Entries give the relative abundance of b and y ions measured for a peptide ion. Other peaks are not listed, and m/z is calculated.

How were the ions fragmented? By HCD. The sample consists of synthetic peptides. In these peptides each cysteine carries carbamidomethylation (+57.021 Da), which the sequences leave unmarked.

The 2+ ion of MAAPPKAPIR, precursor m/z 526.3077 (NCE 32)
175.119 8 y1
203.085 19 b2
274.122 12 b3
292.698 1 y5++
341.224 16 y6++
371.175 1 b4
385.256 3 y3
389.750 100 y7++
425.269 15 y8++
456.293 5 y4
460.787 3 y9++
584.388 4 y5
681.441 31 y6
778.493 27 y7
849.531 7 y8
877.496 1 b9
920.568 4 y9

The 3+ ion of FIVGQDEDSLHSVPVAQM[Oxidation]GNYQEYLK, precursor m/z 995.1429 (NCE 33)
147.113 11 y1
260.197 12 y2
261.160 100 b2
360.228 8 b3
417.250 2 b4
423.260 17 y3
545.308 1 b5
552.303 11 y4
581.266 1 y9++
621.293 3 b11++
660.335 1 b6
680.361 8 y5
680.814 1 y11++
778.874 6 y13++
843.425 7 y6
940.454 2 y16++
957.468 4 y7
1014.489 16 y8
1104.521 1 b10
1161.525 7 y9
1162.547 6 y20++
1241.580 2 b11
1281.084 6 b23++
1289.583 3 y10
1312.600 3 y23++
1328.612 3 b12
1360.620 8 y11
1362.616 8 b24++
1427.680 3 b13
1459.689 2 y12
1556.741 15 y13
1655.810 2 y14
1742.842 1 y15

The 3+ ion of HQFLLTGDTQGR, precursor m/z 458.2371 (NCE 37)
175.119 36 y1
231.127 2 y4++
232.140 25 y2
263.642 2 b4++
266.125 83 b2
360.199 29 y3
370.708 3 b6++
413.193 100 b3
461.247 99 y4
526.277 81 b4
576.274 38 y5
633.295 81 y6
639.361 19 b5
734.343 51 y7
847.427 3 y8

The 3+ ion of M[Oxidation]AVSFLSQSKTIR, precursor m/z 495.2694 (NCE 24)
175.119 4 y1
219.080 21 b2
318.148 17 b3
389.251 3 y3
410.238 11 y7++
466.780 25 y8++
517.346 2 y4
540.314 16 y9++
583.830 100 y10++
604.378 4 y5
633.364 66 y11++
668.883 21 y12++
732.436 3 y6
819.468 8 y7
932.552 2 y8

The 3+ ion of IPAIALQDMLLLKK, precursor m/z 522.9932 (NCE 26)
147.113 4 y1
211.144 6 b2
275.208 4 y2
282.181 5 b3
307.734 1 y5++
373.254 5 y6++
388.292 4 y3
395.265 2 b4
430.767 2 y7++
466.302 9 b5
494.797 2 y8++
501.376 9 y4
551.339 4 y9++
579.386 4 b6
586.857 12 y10++
614.460 9 y5
643.399 19 y11++
678.918 40 y12++
707.445 1 b7
727.444 100 y13++
745.500 5 y6
822.472 8 b8
860.527 11 y7
953.512 4 b9
988.586 6 y8
1066.597 3 b10
1101.670 3 y9
1172.707 4 y10
1179.681 2 b11
1285.791 1 y11

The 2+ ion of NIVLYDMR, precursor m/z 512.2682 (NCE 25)
175.119 2 y1
228.134 41 b2
306.159 17 y2
327.203 18 b3
398.705 2 y6++
421.186 3 y3
440.287 2 b4
455.247 1 y7++
584.250 20 y4
697.334 45 y5
796.402 100 y6

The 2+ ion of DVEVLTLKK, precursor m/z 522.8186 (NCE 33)
147.113 42 y1
215.103 58 b2
275.208 16 y2
344.145 49 b3
388.292 10 y3
415.771 15 y7++
443.214 13 b4
465.305 9 y8++
489.340 25 y4
602.424 45 y5
657.345 5 b6
701.492 52 y6
830.535 100 y7

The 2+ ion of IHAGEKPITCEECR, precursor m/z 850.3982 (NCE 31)
175.119 4 y1
251.150 66 b2
322.187 37 b3
335.150 13 y2
379.209 8 b4
464.192 7 y3
508.251 26 b5
532.729 1 y8++
593.235 1 y4
596.776 3 y9++
636.346 24 b6
689.808 4 y11++
725.327 34 y12++
733.399 2 b7
753.265 5 y5
793.856 45 y13++
846.483 3 b8
854.313 11 y6
947.531 1 b9
967.397 3 y7
1064.450 100 y8
1192.545 20 y9
1236.604 1 b11
1321.588 5 y10
1365.647 3 b12
1378.609 29 y11
1449.646 40 y12

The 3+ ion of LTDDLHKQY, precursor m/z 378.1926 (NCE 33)
182.081 93 y1
215.139 13 b2
288.150 37 y4++
310.140 33 y2
344.692 34 y5++
348.172 22 b6++
402.206 29 y6++
438.235 91 y3
445.193 12 b4
459.719 30 y7++
510.243 47 y8++
558.277 18 b5
575.294 100 y4
688.378 20 y5
803.405 34 y6
918.432 22 y7

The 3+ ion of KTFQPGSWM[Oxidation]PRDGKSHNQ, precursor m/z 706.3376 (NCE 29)
147.076 56 y1
230.150 9 b2
243.109 3 y4++
261.119 16 y2
398.178 6 y3
485.210 7 y4
505.277 5 b4
593.275 4 y10++
670.327 8 y6
724.343 5 b12++
758.341 8 y13++
806.868 100 y14++
928.947 6 b16++
944.431 17 y16++
985.968 9 b17++
994.955 19 y17++

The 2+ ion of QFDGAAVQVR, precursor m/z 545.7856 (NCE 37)
175.119 63 y1
274.187 16 y2
276.134 6 b2
391.161 2 b3
402.246 44 y3
501.314 58 y4
572.352 99 y5
643.389 25 y6
700.410 92 y7
815.437 100 y8
962.505 14 y9

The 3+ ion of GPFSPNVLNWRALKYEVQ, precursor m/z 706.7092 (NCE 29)
147.076 25 y1
155.081 40 b2
246.145 9 y2
302.150 17 b3
375.187 1 y3
389.182 19 b4
538.251 3 y4
653.849 4 y10++
666.346 5 y5
710.391 9 y11++
759.925 8 y12++
779.430 2 y6
816.946 10 y13++
865.473 100 y14++
908.989 52 y15++
936.991 4 b16++
982.523 24 y16++
986.526 3 b17++
1306.690 3 y10
1419.774 3 y11

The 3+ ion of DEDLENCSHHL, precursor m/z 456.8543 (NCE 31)
132.102 16 y1
245.077 84 b2
247.130 30 y4++
269.161 98 y2
360.104 32 b3
384.166 55 y6++
406.220 29 y3
448.688 40 y7++
493.252 45 y4
505.230 41 y8++
562.743 55 y9++
653.282 61 y5
767.325 100 y6
896.368 87 y7